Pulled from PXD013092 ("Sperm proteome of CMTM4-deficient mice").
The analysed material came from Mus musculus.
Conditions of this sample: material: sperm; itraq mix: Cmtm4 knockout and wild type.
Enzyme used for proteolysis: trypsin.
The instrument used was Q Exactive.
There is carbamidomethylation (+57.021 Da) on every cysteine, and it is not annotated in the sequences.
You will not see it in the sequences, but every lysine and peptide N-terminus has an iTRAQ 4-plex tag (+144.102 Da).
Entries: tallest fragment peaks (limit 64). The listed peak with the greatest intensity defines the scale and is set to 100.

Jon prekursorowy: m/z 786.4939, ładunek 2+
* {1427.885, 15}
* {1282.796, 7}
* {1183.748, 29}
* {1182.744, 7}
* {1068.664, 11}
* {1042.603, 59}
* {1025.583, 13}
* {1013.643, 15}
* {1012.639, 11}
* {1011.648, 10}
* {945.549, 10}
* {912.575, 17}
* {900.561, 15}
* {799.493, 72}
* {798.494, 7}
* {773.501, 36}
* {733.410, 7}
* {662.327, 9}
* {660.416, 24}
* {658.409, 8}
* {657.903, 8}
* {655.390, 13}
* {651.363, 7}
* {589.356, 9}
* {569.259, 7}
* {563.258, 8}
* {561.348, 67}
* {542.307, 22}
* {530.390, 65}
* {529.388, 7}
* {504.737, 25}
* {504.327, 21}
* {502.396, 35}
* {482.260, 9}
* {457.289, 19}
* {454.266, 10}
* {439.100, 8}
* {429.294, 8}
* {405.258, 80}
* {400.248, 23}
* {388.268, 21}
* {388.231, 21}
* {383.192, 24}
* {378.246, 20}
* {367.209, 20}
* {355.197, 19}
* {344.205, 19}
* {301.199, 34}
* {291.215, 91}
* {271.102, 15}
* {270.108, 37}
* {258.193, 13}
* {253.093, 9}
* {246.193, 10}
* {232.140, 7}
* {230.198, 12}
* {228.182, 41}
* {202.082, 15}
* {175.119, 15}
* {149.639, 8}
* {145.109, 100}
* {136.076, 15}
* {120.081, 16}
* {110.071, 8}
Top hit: LKPGDLVGVNK
Match probability: 0.99
Other possibilities: n/a
Matched intensity: 62%
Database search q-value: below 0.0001
Protein: 26S proteasome regulatory subunit 6A (Psmc3, O88685)
Protein's organism: Mus musculus
Assigned peaks: intact tag at 145.109, a1 at 230.198, b1 at 258.193, int. PGD at 270.108, y1 at 291.215, int. PGDL at 383.192, y2-NH3 at 388.231, b5++ at 400.248, y2 at 405.258, int. PGDLV at 482.260, a2 at 502.396, y3 at 504.327, b2 at 530.390, int. KPGD at 542.307, y4 at 561.348, y10++ at 657.903, y10++ 13C at 658.409, y5 at 660.416, y6 at 773.501, b5 at 799.493, b6 at 912.575, y8 at 945.549, b7 at 1011.648, y9-NH3 at 1025.583, y9 at 1042.603, b8 at 1068.664